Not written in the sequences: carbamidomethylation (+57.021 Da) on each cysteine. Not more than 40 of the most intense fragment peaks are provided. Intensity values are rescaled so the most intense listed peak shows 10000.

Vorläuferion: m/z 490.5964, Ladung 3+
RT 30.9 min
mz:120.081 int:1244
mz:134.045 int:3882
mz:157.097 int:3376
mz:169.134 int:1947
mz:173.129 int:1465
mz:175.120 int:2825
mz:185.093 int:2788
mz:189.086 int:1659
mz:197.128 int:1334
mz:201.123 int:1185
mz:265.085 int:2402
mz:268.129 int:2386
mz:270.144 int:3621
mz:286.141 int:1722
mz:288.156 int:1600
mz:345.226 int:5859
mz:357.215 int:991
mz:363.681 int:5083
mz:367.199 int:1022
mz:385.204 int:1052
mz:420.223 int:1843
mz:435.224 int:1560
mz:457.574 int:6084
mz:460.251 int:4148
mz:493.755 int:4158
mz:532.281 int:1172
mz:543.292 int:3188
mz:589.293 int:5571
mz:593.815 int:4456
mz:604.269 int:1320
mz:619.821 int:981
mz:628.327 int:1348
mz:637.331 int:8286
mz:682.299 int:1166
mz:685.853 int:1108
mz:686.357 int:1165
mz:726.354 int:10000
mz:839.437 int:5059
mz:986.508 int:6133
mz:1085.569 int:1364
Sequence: VPSTVFIHEN[+0.9840]GIR (confidence 99%)
Modifications: deamidation on N10 | Mass error: -0.0 ppm | Share of listed intensity explained: 90% | Cleavages seen: 11 of 12 | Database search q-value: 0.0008 | Taxon: Saccharomyces cerevisiae | Stretches of unproven order: G11-I12
Peaks accounted for:
  175.12 y1
  345.23 y3
  460.25 y4
  589.29 y5
  726.35 y6
  363.68 y6++
  839.44 y7
  420.22 y7++
  986.51 y8
  493.76 y8++
  1085.57 y9
  543.29 y9++
  593.82 y10++
  637.33 y11++
  685.85 y12++
  457.57 y12+++
  197.13 b2
  385.20 b4
  286.14 y5-H2O++
  628.33 y11-H2O++
  367.20 b4-H2O
  169.13 a2
  357.22 a4
  157.10 int(PS-CO)
  173.13 int(TV-CO)
  185.09 int(PS)
  189.09 int(ST)
  201.12 int(TV)
  270.14 int(STV-H2O)
  288.16 int(STV)
  435.22 int(STVF)
  532.28 int(PSTVF)
  120.08 F immonium
  686.36 y12++ iso1

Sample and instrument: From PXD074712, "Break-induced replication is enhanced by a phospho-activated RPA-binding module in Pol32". Organisms in this study: Escherichia coli and Saccharomyces cerevisiae. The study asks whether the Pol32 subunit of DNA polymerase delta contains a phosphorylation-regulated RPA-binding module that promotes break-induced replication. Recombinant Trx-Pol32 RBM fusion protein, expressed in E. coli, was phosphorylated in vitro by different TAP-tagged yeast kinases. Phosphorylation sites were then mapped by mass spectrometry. Sample conditions: material: recombinant Trx-Pol32 RBM (aa 248-264) fusion protein expressed in E. coli; treatment: in vitro kinase reaction with TAP-tagged Cka2. Enzyme: trypsin. Measured on Orbitrap Exploris 480 (HCD).